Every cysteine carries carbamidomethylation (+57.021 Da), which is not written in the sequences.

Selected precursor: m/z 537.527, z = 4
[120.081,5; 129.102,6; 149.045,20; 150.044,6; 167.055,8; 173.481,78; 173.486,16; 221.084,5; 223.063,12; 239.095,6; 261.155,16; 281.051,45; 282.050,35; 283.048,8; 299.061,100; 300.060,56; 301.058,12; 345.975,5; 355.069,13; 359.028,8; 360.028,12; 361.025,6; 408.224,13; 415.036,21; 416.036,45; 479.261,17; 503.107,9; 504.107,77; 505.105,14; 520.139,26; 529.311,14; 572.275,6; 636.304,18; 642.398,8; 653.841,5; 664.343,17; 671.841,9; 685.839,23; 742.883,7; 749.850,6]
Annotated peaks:
- 261.155: y(3)
- 408.224: y(4)
- 479.261: y(5)
- 664.343: y(7)
- 529.311: b(5)
- 642.398: b(6)
- 572.275: b(10)^2
- 636.304: b(11)^2
- 685.839: b(12)^2
- 129.102: y(1)-H2O
- 120.081: Imm-F
ID: KPVFGICM(ox)GHQVLGQAFGGK, probable, 90%
Modified residues: oxidation on M8
Elemental formula: C96H151N27O25S2
Intensity explained: 18%
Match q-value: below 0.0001
Protein's organism: Chlamydomonas reinhardtii
Measured neutral mass: 2146.079 Da

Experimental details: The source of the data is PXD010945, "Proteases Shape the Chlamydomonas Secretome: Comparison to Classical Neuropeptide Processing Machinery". This one is from Chlamydomonas reinhardtii. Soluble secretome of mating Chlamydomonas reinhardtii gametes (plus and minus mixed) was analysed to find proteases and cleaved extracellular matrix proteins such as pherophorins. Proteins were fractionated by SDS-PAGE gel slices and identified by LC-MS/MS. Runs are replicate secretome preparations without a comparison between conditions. Experimental condition: material: soluble secretome of mating gametes; extract: SDS-PAGE gel slice, tryptic digest. The digestion used trypsin. Data were collected with HCD fragmentation on Orbitrap Fusion.